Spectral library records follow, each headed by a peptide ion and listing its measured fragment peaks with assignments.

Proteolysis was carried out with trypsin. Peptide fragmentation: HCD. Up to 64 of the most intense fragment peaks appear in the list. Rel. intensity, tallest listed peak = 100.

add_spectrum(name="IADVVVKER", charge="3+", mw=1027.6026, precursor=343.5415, moz=[120.081, 126.935, 126.950, 129.102, 130.086, 136.076, 141.066, 143.118, 147.113, 157.133, 159.076, 171.149, 173.128, 175.119, 183.113, 185.128, 185.164, 187.071, 187.107, 197.364, 199.143, 199.181, 215.102, 227.176, 242.150, 244.166, 258.144, 260.196, 266.166, 286.139, 292.658, 304.161, 314.170, 315.699, 321.683, 357.216, 359.242, 360.199, 365.234, 371.228, 385.207, 422.747, 432.255, 444.295, 458.265, 474.266, 486.250, 499.291, 516.320, 531.324, 572.259, 572.355, 587.340, 630.393, 630.510, 729.458, 844.494], abundance=[13, 4, 3, 21, 5, 10, 9, 10, 11, 14, 5, 19, 5, 39, 4, 5, 8, 19, 26, 10, 10, 11, 14, 3, 3, 4, 8, 4, 4, 34, 4, 13, 4, 20, 3, 3, 3, 4, 39, 4, 10, 25, 45, 11, 54, 3, 3, 3, 3, 100, 3, 8, 3, 89, 3, 20, 3], ion=["", "", "", "", "", "", "", "", "", "a2", "int. AD-CO", "int. VV-CO", "", "y1", "", "b2", "", "int. AD", "int. DV-CO", "", "int. VV", "", "int. DV", "", "", "", "int. KE", "", "y4^2", "int. ADV", "", "y2", "int. DVV", "y5^2", "", "int. VKE", "", "", "y6^2", "", "int. ADVV", "y7^2", "y3", "", "y8^2", "", "", "", "", "y4", "", "", "", "y5", "", "y6", "y7"])
Conf.: firm